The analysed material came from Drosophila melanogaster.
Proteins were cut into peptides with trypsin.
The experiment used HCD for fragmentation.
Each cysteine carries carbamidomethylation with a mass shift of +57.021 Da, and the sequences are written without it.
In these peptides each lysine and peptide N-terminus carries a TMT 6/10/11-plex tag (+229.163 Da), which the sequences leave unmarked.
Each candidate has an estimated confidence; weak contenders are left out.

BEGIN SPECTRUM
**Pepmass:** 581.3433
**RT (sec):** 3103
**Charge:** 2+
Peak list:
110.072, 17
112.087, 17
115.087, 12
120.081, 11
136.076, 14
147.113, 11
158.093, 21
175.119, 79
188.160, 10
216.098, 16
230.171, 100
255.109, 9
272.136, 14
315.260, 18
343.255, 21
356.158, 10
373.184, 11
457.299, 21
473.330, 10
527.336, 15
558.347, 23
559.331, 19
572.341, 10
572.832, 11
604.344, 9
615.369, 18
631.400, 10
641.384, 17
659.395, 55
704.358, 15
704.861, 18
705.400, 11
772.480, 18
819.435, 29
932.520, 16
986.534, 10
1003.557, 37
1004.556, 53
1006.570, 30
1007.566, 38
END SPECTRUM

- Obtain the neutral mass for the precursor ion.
  The value is 1160.672 Da, the product of (m/z − 1.00728) and 2.

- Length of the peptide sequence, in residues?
  A total of 8 residues.

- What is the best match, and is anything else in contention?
  LNTTITNR (near certain, 99%)

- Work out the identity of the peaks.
  whole tag: 230.171
y1: 175.119
b4: 659.395
y7: 819.435
b3: 558.347
b1: 343.255
b2: 457.299
y1-NH3: 158.093
b5: 772.480
a1: 315.260
b4-H2O: 641.384
imm(R-NH3): 112.087
int. NT: 216.098
y2-NH3: 272.136
prec-NH3++: 572.832
y3-NH3: 373.184
a4: 631.400
prec-H2O++: 572.341
y5: 604.344